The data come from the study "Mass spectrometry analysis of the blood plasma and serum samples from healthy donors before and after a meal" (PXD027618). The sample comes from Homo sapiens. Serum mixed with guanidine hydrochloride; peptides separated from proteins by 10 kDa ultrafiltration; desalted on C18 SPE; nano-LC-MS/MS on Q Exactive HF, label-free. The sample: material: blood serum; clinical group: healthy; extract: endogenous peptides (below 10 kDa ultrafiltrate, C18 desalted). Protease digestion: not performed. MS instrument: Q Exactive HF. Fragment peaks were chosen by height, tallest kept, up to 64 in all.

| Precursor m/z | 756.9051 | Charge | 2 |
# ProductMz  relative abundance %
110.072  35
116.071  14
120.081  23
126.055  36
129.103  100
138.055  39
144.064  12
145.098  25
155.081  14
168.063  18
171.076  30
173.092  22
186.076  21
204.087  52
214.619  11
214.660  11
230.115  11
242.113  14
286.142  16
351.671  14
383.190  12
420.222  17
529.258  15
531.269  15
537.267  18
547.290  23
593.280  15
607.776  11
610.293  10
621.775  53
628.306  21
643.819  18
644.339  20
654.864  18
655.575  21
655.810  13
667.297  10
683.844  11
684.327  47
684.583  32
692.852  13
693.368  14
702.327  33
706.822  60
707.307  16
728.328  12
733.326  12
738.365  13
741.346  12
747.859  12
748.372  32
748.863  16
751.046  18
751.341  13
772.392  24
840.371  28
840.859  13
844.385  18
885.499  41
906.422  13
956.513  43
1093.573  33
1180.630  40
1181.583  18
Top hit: GFKSHALQLNNRQ [99%]
Modifications: none
Chemical formula: C65H105N23O19
Bond coverage: 9 of 12
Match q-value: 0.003
Observed mass: 1511.796 Da
Residues the ladder does not order: G1-F2, N10-R12
Matched peaks:
531.269,y4+
644.339,y5+
772.392,y6+
885.499,y7+
956.513,y8+
1093.573,y9+
547.290,y9++
1180.630,y10+
654.864,y11++
420.222,b4+
628.306,b6+
683.844,b12++
286.142,y2-NH3+
610.293,b6-H2O+
748.372,precursor-NH3++
110.072,imm. H
120.081,imm. F
748.863,precursor-NH3++ isotope